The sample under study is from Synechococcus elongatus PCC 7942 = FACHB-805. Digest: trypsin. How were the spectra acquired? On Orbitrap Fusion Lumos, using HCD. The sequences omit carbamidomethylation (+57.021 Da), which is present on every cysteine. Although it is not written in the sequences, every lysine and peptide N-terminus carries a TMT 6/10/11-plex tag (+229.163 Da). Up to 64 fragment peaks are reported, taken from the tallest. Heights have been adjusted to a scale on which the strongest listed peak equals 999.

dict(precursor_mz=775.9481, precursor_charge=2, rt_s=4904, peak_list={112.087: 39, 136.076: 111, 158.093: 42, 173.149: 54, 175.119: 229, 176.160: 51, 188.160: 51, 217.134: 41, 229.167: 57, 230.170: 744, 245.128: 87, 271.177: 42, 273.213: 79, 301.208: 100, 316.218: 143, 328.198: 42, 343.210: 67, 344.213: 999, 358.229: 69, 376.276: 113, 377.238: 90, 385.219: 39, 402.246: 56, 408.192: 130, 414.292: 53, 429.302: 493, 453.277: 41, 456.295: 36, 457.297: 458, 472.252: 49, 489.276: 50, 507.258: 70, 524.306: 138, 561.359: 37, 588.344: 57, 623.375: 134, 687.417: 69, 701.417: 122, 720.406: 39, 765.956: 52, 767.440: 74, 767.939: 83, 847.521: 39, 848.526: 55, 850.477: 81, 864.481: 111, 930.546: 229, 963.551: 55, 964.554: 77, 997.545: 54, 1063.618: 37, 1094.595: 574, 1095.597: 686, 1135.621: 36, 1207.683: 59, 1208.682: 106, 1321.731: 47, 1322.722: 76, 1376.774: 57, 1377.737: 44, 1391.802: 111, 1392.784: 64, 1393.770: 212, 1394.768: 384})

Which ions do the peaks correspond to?
112.087 immonium R-NH3, 136.076 immonium Y, 158.093 y1-NH3, 175.119 y1, 217.134 PF-CO internal, 230.170 cleaved tag, 245.128 PF internal, 271.177 y2-NH3, 316.218 a1, 328.198 y3-NH3, 344.213 b1, 385.219 y4-NH3, 402.246 y4, 408.192 PFY internal, 429.302 a2, 457.297 b2, 472.252 y5-NH3, 489.276 y5, 507.258 PFYV internal, 588.344 y6, 687.417 y7, 701.417 b4, 767.440 precursor-NH3^2, 767.939 precursor-NH3^2 isotope, 850.477 y8, 864.481 b5, 963.551 b6, 997.545 y9, 1094.595 y10, 1095.597 y10 isotope, 1207.683 y11, 1376.774 b11

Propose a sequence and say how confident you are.
1. NIPFYVVSGGLR | 99%

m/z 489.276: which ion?
The identity of the m/z 489.276 peak is y5: the last 5 residues (SGGLR), charge 1+.

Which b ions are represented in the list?
b1, b2, b4, b5, b6 and b11.

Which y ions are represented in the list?
y1, y4, y5, y6, y7, y8, y9, y10 and y11.